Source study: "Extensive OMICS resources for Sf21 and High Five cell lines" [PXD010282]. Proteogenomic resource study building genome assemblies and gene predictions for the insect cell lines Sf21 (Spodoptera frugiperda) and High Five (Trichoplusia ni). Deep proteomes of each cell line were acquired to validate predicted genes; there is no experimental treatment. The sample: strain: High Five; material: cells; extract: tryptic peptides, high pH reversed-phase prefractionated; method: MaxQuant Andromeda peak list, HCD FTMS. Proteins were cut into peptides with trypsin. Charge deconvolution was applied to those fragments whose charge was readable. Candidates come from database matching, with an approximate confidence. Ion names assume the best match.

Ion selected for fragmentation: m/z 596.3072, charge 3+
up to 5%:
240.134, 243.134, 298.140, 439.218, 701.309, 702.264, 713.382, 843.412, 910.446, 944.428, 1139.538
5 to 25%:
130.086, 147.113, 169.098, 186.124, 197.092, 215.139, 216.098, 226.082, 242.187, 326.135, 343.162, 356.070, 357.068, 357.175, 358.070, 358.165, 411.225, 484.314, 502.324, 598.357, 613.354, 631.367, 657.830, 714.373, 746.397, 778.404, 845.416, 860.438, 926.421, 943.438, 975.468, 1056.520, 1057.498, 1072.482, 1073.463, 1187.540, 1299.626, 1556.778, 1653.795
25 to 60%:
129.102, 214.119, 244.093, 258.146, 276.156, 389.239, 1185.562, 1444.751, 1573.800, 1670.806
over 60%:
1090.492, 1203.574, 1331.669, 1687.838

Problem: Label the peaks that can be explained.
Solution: [(129.10, "y1-H2O"), (130.09, "y1-NH3"), (147.11, "y1"), (186.12, "a2"), (197.09, "b2-NH3"), (214.12, "b2"), (215.14, "int EL-CO"), (216.10, "int NE-CO"), (226.08, "int NE-H2O"), (242.19, "int LK"), (243.13, "int EL"), (244.09, "int NE"), (258.15, "y2-H2O"), (276.16, "y2"), (326.14, "b3-NH3"), (343.16, "b3"), (357.18, "int NEL"), (389.24, "y3"), (439.22, "b4-NH3"), (484.31, "y4-H2O"), (502.32, "y4"), (613.35, "y5-H2O"), (631.37, "y5"), (657.83, "y11-NH3 2+"), (714.37, "y12-NH3 2+"), (746.40, "y6"), (778.40, "y13-H2O 2+"), (843.41, "y7-NH3"), (860.44, "y7"), (910.45, "b8-NH3"), (975.47, "y8"), (1072.48, "y9-H2O"), (1073.46, "y9-NH3"), (1090.49, "y9"), (1185.56, "y10-H2O"), (1203.57, "y10"), (1331.67, "y11"), (1444.75, "y12"), (1556.78, "y13-NH3"), (1573.80, "y13"), (1670.81, "y14-NH3"), (1687.84, "y14")]

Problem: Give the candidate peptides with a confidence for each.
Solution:
1) VNELKLDDNDELLEK - 99%

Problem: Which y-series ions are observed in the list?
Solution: y1, y2, y3, y4, y5, y6, y7, y8, y9, y10, y11, y12, y13 and y14.

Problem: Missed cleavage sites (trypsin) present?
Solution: Yes: after K5 (1 in all).